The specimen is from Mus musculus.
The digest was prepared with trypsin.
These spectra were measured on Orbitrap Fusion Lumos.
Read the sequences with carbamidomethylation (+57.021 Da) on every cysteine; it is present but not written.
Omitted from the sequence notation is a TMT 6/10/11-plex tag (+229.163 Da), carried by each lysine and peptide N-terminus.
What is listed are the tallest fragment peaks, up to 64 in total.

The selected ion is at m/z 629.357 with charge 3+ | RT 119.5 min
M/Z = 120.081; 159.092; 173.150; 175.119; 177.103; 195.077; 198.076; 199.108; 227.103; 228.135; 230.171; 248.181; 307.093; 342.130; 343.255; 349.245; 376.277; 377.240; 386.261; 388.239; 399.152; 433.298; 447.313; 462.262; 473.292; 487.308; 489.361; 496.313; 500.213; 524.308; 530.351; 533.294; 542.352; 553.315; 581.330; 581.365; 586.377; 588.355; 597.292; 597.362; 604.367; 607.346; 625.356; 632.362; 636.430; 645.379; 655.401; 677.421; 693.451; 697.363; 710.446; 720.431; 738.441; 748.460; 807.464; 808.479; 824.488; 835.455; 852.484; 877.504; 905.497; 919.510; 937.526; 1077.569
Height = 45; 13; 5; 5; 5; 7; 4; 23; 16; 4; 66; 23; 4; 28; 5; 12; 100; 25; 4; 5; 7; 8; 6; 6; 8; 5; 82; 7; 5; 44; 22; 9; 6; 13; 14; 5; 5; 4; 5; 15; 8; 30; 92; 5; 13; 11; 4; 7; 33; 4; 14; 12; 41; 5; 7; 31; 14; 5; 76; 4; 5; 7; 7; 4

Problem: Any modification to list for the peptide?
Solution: No reportable modification.

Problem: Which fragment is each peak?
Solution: imm(F) at 120.081; int. PE-CO at 199.108; int. PE at 227.103; int. IN at 228.135; cleaved tag at 230.171; int. PED at 342.130; a1 at 349.245; y1 at 376.277; b1 at 377.240; int. PEDG at 399.152; y2 at 489.361; a2 at 496.313; b2 at 524.308; a3 at 597.362; b3-H2O at 607.346; b3 at 625.356; y3 at 636.430; y4 at 693.451; a4 at 710.446; b4-H2O at 720.431; b4 at 738.441; y5 at 808.479; a5 at 824.488; b5-NH3 at 835.455; b5 at 852.484; y6-H2O at 919.510; y6 at 937.526

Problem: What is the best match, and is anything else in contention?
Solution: {"FFTINPEDGFIK": "99%"}

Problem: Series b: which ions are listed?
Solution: b1, b2, b3, b4 and b5.

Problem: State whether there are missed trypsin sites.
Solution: No site was missed.

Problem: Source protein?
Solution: Cadherin-11 (Cdh11, P55288), residues 430 to 441.

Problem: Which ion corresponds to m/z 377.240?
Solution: Assignment for m/z 377.240: b1, i.e. the first residue (F), charge 1+.